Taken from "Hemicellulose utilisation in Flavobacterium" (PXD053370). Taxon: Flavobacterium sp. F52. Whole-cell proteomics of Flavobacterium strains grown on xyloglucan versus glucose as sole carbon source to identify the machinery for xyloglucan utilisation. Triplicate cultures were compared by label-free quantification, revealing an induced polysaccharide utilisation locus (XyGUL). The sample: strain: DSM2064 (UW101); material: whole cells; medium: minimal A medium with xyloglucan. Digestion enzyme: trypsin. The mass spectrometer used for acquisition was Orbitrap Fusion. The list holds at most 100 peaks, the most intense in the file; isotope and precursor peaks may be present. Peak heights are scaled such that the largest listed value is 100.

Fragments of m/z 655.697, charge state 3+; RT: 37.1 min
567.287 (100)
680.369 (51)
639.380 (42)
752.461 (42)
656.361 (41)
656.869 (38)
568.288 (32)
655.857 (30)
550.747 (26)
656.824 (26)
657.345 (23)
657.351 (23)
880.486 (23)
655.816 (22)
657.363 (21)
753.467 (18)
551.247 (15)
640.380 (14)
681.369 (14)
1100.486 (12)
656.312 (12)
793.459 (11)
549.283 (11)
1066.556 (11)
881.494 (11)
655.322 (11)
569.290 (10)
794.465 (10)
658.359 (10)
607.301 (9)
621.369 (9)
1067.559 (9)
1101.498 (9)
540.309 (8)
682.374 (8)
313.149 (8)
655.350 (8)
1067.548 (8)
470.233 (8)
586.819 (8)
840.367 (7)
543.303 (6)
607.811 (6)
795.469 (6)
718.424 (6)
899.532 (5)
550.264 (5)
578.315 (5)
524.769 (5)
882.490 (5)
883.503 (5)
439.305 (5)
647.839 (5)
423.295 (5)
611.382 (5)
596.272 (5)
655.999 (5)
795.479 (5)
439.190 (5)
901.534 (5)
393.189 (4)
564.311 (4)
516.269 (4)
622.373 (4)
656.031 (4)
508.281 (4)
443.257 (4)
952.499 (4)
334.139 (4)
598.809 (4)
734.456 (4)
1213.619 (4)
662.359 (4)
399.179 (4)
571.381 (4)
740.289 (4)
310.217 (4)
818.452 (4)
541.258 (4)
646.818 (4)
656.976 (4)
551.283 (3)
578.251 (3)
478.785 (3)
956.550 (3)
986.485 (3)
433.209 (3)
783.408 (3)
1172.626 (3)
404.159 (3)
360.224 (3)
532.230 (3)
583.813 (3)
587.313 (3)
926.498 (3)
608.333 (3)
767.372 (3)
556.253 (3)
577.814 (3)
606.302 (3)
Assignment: NSKPLVIFGESILPGEHK
Probability: 99%
Alternative assignments: none
Mods: none
Chemical formula: C90H145N23O26
Monoisotopic mass: 1964.0731 Da
Backbone bonds with an ion: 11 of 17
Peak identities:
  470.233 y4
  567.287 y5
  680.369 y6
  793.459 y7
  880.486 y8
  1066.556 y10
  1213.619 y11
  607.301 y11(2+)
  818.452 y15(2+)
  540.309 b5
  639.380 b6
  752.461 b7
  899.532 b8
  956.550 b9
  478.785 b9(2+)
  543.303 b10(2+)
  1172.626 b11
  586.819 b11(2+)
  549.283 y5-H2O
  550.264 y5-NH3
  662.359 y6-H2O
  524.769 y10-H2O(2+)
  598.809 y11-NH3(2+)
  313.149 b3-NH3
  621.369 b6-H2O
  734.456 b7-H2O
  577.814 b11-H2O(2+)
  578.315 b11-NH3(2+)
  611.382 a6
  334.139 internal FGE
  423.295 internal PLVI
  568.288 y5 13C
  569.290 y5 13C2
  622.373 b6-H2O 13C
  640.380 b6 13C
  681.369 y6 13C
  682.374 y6 13C2
  753.467 b7 13C
  794.465 y7 13C
  795.469 y7 13C2
  881.494 y8 13C
  1067.559 y10 13C